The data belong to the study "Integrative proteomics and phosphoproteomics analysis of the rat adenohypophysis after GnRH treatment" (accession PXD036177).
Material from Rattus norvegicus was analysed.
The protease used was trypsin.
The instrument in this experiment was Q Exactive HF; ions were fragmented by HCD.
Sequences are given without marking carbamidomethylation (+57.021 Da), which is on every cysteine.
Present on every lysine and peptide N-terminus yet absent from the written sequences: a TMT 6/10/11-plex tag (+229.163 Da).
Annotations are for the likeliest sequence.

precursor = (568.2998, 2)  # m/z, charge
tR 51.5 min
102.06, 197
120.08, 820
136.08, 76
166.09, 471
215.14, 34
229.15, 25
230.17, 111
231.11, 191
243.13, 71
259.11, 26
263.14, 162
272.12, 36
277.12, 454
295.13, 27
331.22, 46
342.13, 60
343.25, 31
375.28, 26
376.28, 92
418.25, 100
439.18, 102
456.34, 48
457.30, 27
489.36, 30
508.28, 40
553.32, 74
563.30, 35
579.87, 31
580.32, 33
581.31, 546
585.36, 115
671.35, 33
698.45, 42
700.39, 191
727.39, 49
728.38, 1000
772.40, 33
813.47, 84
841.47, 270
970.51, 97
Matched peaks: y1 (166.09), y2 (295.13), b1 (331.22), b2 (418.25), b3 (581.31), b4 (728.38), b5 (841.47), b6 (970.51), y2-H2O (277.12), b3-H2O (563.30), a3 (553.32), a4 (700.39), a5 (813.47), internal IE-CO (215.14), internal IE (243.13), imm. E (102.06), imm. F (120.08), imm. Y (136.08), whole tag (230.17)
Possible peptides: {"TSYFIEF": 0.99}
Modified residues: only the fixed ones
Formula: C53[13C]4H79N8[15N]O15
Calculated monoisotopic mass: 1134.5800 Da
Mass error: +4.4 ppm
Matched intensity: 79%
Backbone bonds with an ion: 6 of 6
Stretches of unproven order: none